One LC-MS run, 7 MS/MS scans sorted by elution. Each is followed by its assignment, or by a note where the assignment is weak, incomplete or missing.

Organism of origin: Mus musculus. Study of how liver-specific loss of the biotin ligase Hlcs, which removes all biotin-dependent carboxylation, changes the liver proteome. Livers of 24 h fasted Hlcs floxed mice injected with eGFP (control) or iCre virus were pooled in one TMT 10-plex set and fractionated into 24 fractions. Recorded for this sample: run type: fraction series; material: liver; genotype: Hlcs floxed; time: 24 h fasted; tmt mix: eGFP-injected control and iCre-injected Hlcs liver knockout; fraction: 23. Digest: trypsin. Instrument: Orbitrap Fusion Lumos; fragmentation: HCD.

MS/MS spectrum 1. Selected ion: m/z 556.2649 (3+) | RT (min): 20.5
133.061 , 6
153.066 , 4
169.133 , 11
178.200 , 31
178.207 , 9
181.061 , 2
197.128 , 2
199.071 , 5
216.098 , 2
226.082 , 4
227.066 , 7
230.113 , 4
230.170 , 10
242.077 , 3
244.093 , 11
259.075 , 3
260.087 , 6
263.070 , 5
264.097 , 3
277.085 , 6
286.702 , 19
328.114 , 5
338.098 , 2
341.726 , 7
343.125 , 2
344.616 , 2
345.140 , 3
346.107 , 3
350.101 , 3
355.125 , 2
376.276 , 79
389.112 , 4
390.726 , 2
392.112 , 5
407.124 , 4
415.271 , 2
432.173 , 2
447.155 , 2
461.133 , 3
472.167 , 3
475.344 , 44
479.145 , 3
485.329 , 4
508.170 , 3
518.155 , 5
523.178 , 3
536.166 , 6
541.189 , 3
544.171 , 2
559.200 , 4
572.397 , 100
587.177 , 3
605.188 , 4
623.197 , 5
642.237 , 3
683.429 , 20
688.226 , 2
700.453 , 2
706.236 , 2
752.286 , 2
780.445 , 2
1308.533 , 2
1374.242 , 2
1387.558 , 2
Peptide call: GSDM[Oxidation]ESTQDQPVK[TMT6plex]
P(correct): 0.99
Mass error: +0.6 ppm
Intensity explained: 75%
Cleavages seen: 8 of 12
Protein: Glycylpeptide N-tetradecanoyltransferase 1 (Nmt1, O70310)
Order taken from the database: G1-D3, T7-D9
Matched peaks:
133.061 , 6 ?
153.066 , 4 ?
169.133 , 11 internal-PV-CO
178.200 , 31 ?
178.207 , 9 ?
181.061 , 2 ?
197.128 , 2 internal-PV
199.071 , 5 ?
216.098 , 2 internal-QD-CO
226.082 , 4 ?
227.066 , 7 ?
230.113 , 4 internal-TQ
230.170 , 10 tag ion
242.077 , 3 b(3)-H2O+
244.093 , 11 internal-QD
259.075 , 3 internal-M[Oxidation]E-H2O
260.087 , 6 b(3)+
263.070 , 5 internal-DM[Oxidation]
264.097 , 3 ?
277.085 , 6 internal-M[Oxidation]E
286.702 , 19 y(3)++
328.114 , 5 ?
338.098 , 2 ?
341.726 , 7 ?
343.125 , 2 b(4)-CH4SO+
344.616 , 2 ?
345.140 , 3 internal-TQD
346.107 , 3 ?
350.101 , 3 internal-SDM[Oxidation]
355.125 , 2 ?
376.276 , 79 y(1)+
389.112 , 4 b(4)-H2O+
390.726 , 2 ?
392.112 , 5 internal-DM[Oxidation]E
407.124 , 4 b(4)+
415.271 , 2 ?
432.173 , 2 internal-STQD
447.155 , 2 ?
461.133 , 3 ?
472.167 , 3 b(5)-CH4SO+
475.344 , 44 y(2)+
479.145 , 3 internal-SDM[Oxidation]E
485.329 , 4 ?
508.170 , 3 a(5)+
518.155 , 5 b(5)-H2O+
523.178 , 3 ?
536.166 , 6 b(5)+
541.189 , 3 ?
544.171 , 2 ?
559.200 , 4 b(6)-CH4SO+
572.397 , 100 y(3)+
587.177 , 3 ?
605.188 , 4 b(6)-H2O+
623.197 , 5 b(6)+
642.237 , 3 ?
683.429 , 20 y(4)-NH3+
688.226 , 2 ?
700.453 , 2 y(4)+
706.236 , 2 b(7)-H2O+
752.286 , 2 ?
780.445 , 2 ?
1308.533 , 2 ?
1374.242 , 2 ?
1387.558 , 2 ?

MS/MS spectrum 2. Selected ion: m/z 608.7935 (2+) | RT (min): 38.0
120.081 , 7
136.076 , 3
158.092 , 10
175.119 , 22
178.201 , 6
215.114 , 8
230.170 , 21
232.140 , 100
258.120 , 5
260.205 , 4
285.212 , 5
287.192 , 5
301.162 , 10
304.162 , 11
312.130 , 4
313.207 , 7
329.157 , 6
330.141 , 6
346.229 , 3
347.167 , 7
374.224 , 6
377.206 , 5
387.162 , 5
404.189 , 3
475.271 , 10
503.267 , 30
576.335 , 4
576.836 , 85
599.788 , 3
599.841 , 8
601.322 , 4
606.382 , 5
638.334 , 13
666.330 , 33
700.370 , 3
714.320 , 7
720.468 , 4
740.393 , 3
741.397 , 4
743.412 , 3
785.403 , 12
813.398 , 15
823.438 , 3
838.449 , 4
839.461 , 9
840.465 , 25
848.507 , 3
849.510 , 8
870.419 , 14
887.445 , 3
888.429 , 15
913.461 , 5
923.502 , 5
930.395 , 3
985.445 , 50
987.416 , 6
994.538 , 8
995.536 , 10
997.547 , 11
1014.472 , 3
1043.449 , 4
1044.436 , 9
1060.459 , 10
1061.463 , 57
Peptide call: [TMT6plex]-GSEYFGN[Deamidated]GR
P(correct): 0.99
Mass error: +0.1 ppm
Intensity explained: 52%
Cleavages seen: 8 of 8
Order taken from the database: none
Matched peaks:
120.081 , 7 imm(F)
136.076 , 3 imm(Y)
158.092 , 10 y(1)-NH3+
175.119 , 22 y(1)+
178.201 , 6 ?
215.114 , 8 y(2)-NH3+
230.170 , 21 tag ion
232.140 , 100 y(2)+
258.120 , 5 ?
260.205 , 4 ?
285.212 , 5 ?
287.192 , 5 b(1)+
301.162 , 10 ?
304.162 , 11 ?
312.130 , 4 ?
313.207 , 7 ?
329.157 , 6 y(3)-H2O+
330.141 , 6 y(3)-NH3+
346.229 , 3 a(2)+
347.167 , 7 y(3)+
374.224 , 6 b(2)+
377.206 , 5 ?
387.162 , 5 y(4)-NH3+
404.189 , 3 y(4)+
475.271 , 10 a(3)+
503.267 , 30 b(3)+
576.335 , 4 ?
576.836 , 85 ?
599.788 , 3 parent-H2O++
599.841 , 8 ?
601.322 , 4 ?
606.382 , 5 ?
638.334 , 13 a(4)+
666.330 , 33 b(4)+
700.370 , 3 ?
714.320 , 7 y(6)+
720.468 , 4 ?
740.393 , 3 ?
741.397 , 4 ?
743.412 , 3 ?
785.403 , 12 a(5)+
813.398 , 15 b(5)+
823.438 , 3 ?
838.449 , 4 ?
839.461 , 9 ?
840.465 , 25 ?
848.507 , 3 ?
849.510 , 8 ?
870.419 , 14 b(6)+
887.445 , 3 ?
888.429 , 15 ?
913.461 , 5 ?
923.502 , 5 ?
930.395 , 3 y(8)+
985.445 , 50 b(7)+
987.416 , 6 ?
994.538 , 8 ?
995.536 , 10 ?
997.547 , 11 ?
1014.472 , 3 ?
1043.449 , 4 ?
1044.436 , 9 ?
1060.459 , 10 ?
1061.463 , 57 ?

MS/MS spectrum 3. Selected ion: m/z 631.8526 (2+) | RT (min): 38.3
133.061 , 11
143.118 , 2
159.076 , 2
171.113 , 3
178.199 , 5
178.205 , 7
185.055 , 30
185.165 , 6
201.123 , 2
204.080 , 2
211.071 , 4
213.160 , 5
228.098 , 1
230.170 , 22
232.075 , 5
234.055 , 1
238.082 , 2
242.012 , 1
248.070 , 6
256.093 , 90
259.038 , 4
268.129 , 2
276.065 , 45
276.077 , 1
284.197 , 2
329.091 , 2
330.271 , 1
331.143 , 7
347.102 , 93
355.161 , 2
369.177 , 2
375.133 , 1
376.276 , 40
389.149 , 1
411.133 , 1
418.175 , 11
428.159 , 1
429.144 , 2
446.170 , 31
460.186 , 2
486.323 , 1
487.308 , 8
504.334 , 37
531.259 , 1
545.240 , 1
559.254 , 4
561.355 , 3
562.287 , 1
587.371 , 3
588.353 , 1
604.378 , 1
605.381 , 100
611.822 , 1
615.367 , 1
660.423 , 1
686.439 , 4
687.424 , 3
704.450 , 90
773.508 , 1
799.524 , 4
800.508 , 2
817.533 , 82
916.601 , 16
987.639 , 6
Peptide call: DC[Carbamidomethyl]AVIVTQK[TMT6plex]
P(correct): 0.99
Mass error: +0.3 ppm
Intensity explained: 78%
Cleavages seen: 7 of 8
Protein: Proteasome subunit alpha type-6 (Psma6, Q9QUM9)
Order taken from the database: D1-C2
Matched peaks:
133.061 , 11 ?
143.118 , 2 internal-AV-CO
159.076 , 2 ?
171.113 , 3 internal-AV
178.199 , 5 ?
178.205 , 7 ?
185.055 , 30 ?
185.165 , 6 internal-VI-CO
201.123 , 2 internal-VT
204.080 , 2 internal-C[Carbamidomethyl]A-CO
211.071 , 4 ?
213.160 , 5 internal-VI
228.098 , 1 ?
230.170 , 22 tag ion
232.075 , 5 internal-C[Carbamidomethyl]A
234.055 , 1 ?
238.082 , 2 ?
242.012 , 1 ?
248.070 , 6 a(2)+
256.093 , 90 ?
259.038 , 4 ?
268.129 , 2 ?
276.065 , 45 b(2)+
276.077 , 1 ?
284.197 , 2 internal-AVI
329.091 , 2 b(3)-H2O+
330.271 , 1 ?
331.143 , 7 internal-C[Carbamidomethyl]AV
347.102 , 93 b(3)+
355.161 , 2 ?
369.177 , 2 ?
375.133 , 1 ?
376.276 , 40 y(1)+
389.149 , 1 ?
411.133 , 1 ?
418.175 , 11 a(4)+
428.159 , 1 b(4)-H2O+
429.144 , 2 ?
446.170 , 31 b(4)+
460.186 , 2 ?
486.323 , 1 y(2)-H2O+
487.308 , 8 y(2)-NH3+
504.334 , 37 y(2)+
531.259 , 1 a(5)+
545.240 , 1 ?
559.254 , 4 b(5)+
561.355 , 3 ?
562.287 , 1 ?
587.371 , 3 y(3)-H2O+
588.353 , 1 y(3)-NH3+
604.378 , 1 ?
605.381 , 100 y(3)+
611.822 , 1 ?
615.367 , 1 ?
660.423 , 1 ?
686.439 , 4 y(4)-H2O+
687.424 , 3 y(4)-NH3+
704.450 , 90 y(4)+
773.508 , 1 ?
799.524 , 4 y(5)-H2O+
800.508 , 2 y(5)-NH3+
817.533 , 82 y(5)+
916.601 , 16 y(6)+
987.639 , 6 y(7)+

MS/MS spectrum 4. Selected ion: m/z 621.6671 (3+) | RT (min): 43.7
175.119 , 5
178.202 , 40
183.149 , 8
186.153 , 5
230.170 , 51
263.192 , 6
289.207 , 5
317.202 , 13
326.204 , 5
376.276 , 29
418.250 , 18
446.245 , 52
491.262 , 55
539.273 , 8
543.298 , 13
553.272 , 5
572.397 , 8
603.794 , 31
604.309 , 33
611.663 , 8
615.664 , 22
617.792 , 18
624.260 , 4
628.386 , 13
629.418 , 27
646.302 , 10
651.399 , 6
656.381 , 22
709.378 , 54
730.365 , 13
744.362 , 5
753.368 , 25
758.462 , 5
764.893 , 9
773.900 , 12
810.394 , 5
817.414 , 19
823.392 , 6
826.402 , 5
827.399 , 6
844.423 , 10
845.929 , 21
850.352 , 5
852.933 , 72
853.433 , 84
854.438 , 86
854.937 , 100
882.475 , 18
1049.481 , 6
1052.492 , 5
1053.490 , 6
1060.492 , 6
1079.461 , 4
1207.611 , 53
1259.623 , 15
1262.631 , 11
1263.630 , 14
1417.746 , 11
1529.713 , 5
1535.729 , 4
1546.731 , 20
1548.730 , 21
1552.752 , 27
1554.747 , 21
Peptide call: unassigned

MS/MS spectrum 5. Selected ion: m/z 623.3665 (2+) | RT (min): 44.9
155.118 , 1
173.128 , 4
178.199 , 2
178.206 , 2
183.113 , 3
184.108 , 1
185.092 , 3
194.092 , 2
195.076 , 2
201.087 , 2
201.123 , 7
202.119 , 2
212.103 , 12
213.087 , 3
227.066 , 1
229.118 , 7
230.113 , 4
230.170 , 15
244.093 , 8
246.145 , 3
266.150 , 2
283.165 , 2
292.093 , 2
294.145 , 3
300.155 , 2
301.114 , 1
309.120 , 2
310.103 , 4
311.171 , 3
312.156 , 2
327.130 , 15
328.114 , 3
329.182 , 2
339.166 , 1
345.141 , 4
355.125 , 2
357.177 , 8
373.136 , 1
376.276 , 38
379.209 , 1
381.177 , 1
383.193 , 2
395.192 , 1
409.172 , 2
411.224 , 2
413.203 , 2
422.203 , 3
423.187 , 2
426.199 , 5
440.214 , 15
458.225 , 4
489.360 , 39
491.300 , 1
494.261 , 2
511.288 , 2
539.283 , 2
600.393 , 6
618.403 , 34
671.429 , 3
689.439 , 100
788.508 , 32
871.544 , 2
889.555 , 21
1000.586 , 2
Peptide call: LDQTVAELK[TMT6plex]
P(correct): 0.99
Mass error: +0.4 ppm
Intensity explained: 83%
Cleavages seen: 7 of 8
Protein: Tubulin-specific chaperone cofactor E-like protein (Tbcel, Q8C5W3)
Order taken from the database: L1-D2
Matched peaks:
155.118 , 1 ?
173.128 , 4 ?
178.199 , 2 ?
178.206 , 2 ?
183.113 , 3 ?
184.108 , 1 ?
185.092 , 3 ?
194.092 , 2 ?
195.076 , 2 ?
201.087 , 2 internal-AE
201.123 , 7 a(2)+
202.119 , 2 internal-QT-CO
212.103 , 12 internal-QT-H2O
213.087 , 3 ?
227.066 , 1 ?
229.118 , 7 b(2)+
230.113 , 4 internal-QT
230.170 , 15 tag ion
244.093 , 8 internal-DQ
246.145 , 3 ?
266.150 , 2 ?
283.165 , 2 ?
292.093 , 2 ?
294.145 , 3 ?
300.155 , 2 internal-VAE
301.114 , 1 ?
309.120 , 2 ?
310.103 , 4 ?
311.171 , 3 ?
312.156 , 2 ?
327.130 , 15 internal-DQT-H2O
328.114 , 3 ?
329.182 , 2 a(3)+
339.166 , 1 b(3)-H2O+
345.141 , 4 internal-DQT
355.125 , 2 ?
357.177 , 8 b(3)+
373.136 , 1 ?
376.276 , 38 y(1)+
379.209 , 1 ?
381.177 , 1 ?
383.193 , 2 ?
395.192 , 1 ?
409.172 , 2 ?
411.224 , 2 ?
413.203 , 2 ?
422.203 , 3 ?
423.187 , 2 ?
426.199 , 5 ?
440.214 , 15 b(4)-H2O+
458.225 , 4 b(4)+
489.360 , 39 y(2)+
491.300 , 1 ?
494.261 , 2 ?
511.288 , 2 ?
539.283 , 2 b(5)-H2O+
600.393 , 6 y(3)-H2O+
618.403 , 34 y(3)+
671.429 , 3 y(4)-H2O+
689.439 , 100 y(4)+
788.508 , 32 y(5)+
871.544 , 2 y(6)-H2O+
889.555 , 21 y(6)+
1000.586 , 2 y(7)-NH3+

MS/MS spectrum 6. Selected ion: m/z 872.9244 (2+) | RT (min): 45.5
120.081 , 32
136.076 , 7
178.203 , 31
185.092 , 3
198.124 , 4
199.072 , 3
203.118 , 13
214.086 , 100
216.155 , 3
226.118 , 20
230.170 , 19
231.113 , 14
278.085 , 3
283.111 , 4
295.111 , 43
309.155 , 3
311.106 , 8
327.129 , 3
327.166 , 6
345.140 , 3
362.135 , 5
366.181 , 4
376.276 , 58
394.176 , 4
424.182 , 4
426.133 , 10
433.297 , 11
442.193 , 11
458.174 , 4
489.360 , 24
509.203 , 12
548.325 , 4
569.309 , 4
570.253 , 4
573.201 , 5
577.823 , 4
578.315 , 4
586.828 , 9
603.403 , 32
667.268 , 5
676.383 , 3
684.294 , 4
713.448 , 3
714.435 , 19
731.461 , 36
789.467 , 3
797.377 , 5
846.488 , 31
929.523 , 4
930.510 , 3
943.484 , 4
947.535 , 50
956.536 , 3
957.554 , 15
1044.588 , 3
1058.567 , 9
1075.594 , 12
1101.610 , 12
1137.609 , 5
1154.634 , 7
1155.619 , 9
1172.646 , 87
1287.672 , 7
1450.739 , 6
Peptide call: FM[Oxidation]YDPQTDQNIK[TMT6plex]
P(correct): 0.99
Mass error: +0.1 ppm
Intensity explained: 72%
Cleavages seen: 10 of 11
Protein: Ubiquitin carboxyl-terminal hydrolase 7 (Usp7, Q6A4J8)
Order taken from the database: F1-M2
Matched peaks:
120.081 , 32 imm(F)
136.076 , 7 imm(Y)
178.203 , 31 ?
185.092 , 3 ?
198.124 , 4 internal-PQ-CO
199.072 , 3 ?
203.118 , 13 ?
214.086 , 100 ?
216.155 , 3 ?
226.118 , 20 internal-PQ
230.170 , 19 tag ion
231.113 , 14 b(2)-CH4SO+
278.085 , 3 ?
283.111 , 4 internal-M[Oxidation]Y-CO
295.111 , 43 b(2)+
309.155 , 3 internal-PQT-H2O
311.106 , 8 internal-M[Oxidation]Y
327.129 , 3 internal-QTD-H2O
327.166 , 6 internal-PQT
345.140 , 3 internal-QTD
362.135 , 5 ?
366.181 , 4 ?
376.276 , 58 y(1)+
394.176 , 4 b(3)-CH4SO+
424.182 , 4 ?
426.133 , 10 internal-M[Oxidation]YD
433.297 , 11 ?
442.193 , 11 internal-DPQT
458.174 , 4 b(3)+
489.360 , 24 y(2)+
509.203 , 12 b(4)-CH4SO+
548.325 , 4 ?
569.309 , 4 ?
570.253 , 4 internal-PQTDQ
573.201 , 5 b(4)+
577.823 , 4 y(8)-H2O++
578.315 , 4 y(8)-NH3++
586.828 , 9 y(8)++
603.403 , 32 y(3)+
667.268 , 5 ?
676.383 , 3 ?
684.294 , 4 internal-PQTDQN
713.448 , 3 y(4)-H2O+
714.435 , 19 y(4)-NH3+
731.461 , 36 y(4)+
789.467 , 3 ?
797.377 , 5 ?
846.488 , 31 y(5)+
929.523 , 4 y(6)-H2O+
930.510 , 3 y(6)-NH3+
943.484 , 4 ?
947.535 , 50 y(6)+
956.536 , 3 ?
957.554 , 15 ?
1044.588 , 3 ?
1058.567 , 9 y(7)-NH3+
1075.594 , 12 y(7)+
1101.610 , 12 ?
1137.609 , 5 ?
1154.634 , 7 y(8)-H2O+
1155.619 , 9 y(8)-NH3+
1172.646 , 87 y(8)+
1287.672 , 7 y(9)+
1450.739 , 6 y(10)+

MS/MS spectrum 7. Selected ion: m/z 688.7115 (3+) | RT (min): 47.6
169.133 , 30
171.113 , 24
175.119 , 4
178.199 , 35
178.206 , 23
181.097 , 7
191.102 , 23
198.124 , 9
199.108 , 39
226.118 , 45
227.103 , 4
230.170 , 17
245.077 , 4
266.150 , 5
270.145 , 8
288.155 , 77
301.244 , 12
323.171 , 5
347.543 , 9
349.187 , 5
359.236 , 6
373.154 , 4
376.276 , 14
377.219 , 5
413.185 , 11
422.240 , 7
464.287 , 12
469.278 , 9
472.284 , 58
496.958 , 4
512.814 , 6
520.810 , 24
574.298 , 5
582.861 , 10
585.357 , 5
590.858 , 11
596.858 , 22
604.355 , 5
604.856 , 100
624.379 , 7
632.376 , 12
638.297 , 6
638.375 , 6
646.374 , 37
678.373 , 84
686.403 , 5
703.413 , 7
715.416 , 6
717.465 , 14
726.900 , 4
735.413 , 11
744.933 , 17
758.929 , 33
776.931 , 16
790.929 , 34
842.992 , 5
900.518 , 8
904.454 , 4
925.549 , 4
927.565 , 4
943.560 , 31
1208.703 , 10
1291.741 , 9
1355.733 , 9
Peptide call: unidentified